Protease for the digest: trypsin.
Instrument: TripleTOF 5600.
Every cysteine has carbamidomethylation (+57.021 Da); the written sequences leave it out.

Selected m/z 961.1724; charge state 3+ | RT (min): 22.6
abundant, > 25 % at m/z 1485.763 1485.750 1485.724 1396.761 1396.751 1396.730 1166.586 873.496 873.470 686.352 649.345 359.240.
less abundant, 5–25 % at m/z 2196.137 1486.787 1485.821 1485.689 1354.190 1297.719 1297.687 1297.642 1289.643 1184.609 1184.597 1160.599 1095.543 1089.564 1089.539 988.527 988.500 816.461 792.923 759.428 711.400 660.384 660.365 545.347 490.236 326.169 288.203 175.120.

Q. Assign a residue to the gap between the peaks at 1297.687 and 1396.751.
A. The difference is 99.064, which corresponds to valine (V), residue mass 99.068.

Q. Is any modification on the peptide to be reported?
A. Yes, it carries oxidation on M2.

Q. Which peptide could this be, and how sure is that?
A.
  IM(+15.99)TGAPVPTGATAIVPVEATDGGVDSVAIR | confident, 99%

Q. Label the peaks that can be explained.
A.
175.120	y_1
288.203	y_2
326.169	int PVE
359.240	y_3
490.236	b_5
545.347	y_5
660.365	y_6
686.352	b_7
759.428	y_7
792.923	y_16²⁺
816.461	y_8
873.470	y_9
988.500	y_10
1089.564	y_11
1095.543	b_12-H2O
1160.599	y_12
1166.586	b_13-H2O
1184.597	b_13
1289.643	y_13
1297.687	b_14
1396.751	b_15
1485.750	y_15
2196.137	y_23

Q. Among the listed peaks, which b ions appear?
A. b5, b7, b13, b14 and b15.

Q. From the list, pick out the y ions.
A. y1, y2, y3, y5, y6, y7, y8, y9, y10, y11, y12, y13, y15, y16 and y23.

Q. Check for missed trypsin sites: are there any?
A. None.